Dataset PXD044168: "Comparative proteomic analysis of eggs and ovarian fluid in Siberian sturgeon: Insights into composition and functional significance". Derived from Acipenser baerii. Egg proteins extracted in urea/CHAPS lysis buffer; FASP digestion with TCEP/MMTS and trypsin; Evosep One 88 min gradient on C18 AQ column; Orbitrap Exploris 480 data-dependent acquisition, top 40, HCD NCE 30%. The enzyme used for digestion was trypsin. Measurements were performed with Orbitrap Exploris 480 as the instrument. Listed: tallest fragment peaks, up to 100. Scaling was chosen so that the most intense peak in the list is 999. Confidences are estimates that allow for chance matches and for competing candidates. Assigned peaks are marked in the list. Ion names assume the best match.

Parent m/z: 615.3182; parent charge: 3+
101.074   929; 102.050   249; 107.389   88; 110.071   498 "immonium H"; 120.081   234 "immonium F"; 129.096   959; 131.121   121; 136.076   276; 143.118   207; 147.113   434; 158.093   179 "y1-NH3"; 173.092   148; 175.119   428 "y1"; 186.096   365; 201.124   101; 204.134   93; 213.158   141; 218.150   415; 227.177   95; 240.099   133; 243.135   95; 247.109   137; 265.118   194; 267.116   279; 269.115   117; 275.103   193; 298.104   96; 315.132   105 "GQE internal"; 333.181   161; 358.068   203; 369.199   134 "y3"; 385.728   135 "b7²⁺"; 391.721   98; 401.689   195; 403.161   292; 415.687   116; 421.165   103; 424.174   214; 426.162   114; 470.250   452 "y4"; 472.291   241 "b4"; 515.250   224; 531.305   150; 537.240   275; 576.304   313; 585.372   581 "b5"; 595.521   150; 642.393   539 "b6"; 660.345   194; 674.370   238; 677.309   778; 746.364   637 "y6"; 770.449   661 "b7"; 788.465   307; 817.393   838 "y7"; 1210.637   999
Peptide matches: {"RLTTLGQEQAEFTGHR": "almost certain, 99%"}
PTMs: none
Chemical formula: C78H126N26O26
Error: -0.5 ppm
Matched intensity: 34%
Protein match: Ran-specific GTPase-activating protein (EOD39_18419, A0A444V0S2)
Residues: 133-148
Stretches of unproven order: R1-T4, E8-Q9, E11-F12, G14-H15